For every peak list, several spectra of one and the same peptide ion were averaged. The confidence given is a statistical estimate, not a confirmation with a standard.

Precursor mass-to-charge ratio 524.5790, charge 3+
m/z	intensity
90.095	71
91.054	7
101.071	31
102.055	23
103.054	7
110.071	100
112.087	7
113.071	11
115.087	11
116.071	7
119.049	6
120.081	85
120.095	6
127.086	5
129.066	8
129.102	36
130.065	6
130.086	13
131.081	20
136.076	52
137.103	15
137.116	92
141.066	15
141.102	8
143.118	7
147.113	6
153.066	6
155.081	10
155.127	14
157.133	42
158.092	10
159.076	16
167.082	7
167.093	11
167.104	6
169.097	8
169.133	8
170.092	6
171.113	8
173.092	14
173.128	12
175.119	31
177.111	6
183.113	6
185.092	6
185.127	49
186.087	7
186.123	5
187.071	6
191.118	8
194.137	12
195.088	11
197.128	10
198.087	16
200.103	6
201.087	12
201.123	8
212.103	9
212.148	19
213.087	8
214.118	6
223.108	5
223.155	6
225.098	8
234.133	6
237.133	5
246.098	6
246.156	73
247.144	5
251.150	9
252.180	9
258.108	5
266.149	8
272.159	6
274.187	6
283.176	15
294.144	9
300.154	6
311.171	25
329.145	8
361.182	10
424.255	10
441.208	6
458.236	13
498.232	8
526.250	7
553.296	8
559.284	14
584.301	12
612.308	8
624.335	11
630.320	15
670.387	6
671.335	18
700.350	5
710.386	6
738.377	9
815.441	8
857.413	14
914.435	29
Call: ASAFGSHGWSGGAVDR(+10)
Chance of being right: 99%
Calculated monoisotopic mass: 1570.7152 Da
Bond coverage: 8 of 15
Protein match: Anaerobic nitric oxide reductase flavorubredoxin (norV, Q46877)
Location: 340-355
Species: Escherichia coli
Annotation:
110.07: H immonium
120.08: F immonium
185.13: y1+
914.44: y9+
131.08: a2+
671.34: y7+
159.08: b2+
141.07: b2-H2O+
857.41: y8+
584.30: y6+
212.10: b3-H2O+
186.09: int(GGA)
526.25: y10++
300.15: y2+

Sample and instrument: The biological source of the sample is Escherichia coli. Fragmentation mode: HCD.